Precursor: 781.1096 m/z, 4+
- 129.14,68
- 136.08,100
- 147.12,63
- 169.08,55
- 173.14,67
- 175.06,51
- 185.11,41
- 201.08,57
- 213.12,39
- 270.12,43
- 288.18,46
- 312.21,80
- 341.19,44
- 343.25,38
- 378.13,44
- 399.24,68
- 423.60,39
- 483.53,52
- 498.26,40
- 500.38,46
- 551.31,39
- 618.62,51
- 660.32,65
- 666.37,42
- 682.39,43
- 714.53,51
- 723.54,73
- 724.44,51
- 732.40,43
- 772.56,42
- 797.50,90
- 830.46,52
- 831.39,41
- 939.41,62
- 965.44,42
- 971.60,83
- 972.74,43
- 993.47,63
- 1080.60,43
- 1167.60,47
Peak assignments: no assignments
Putative peptide: not identified
Neutral mass: 3120.409 Da

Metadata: The sample was prepared from Mus musculus. The measurements were made on Orbitrap Fusion Lumos. Fragment tolerance: 0.5 m/z.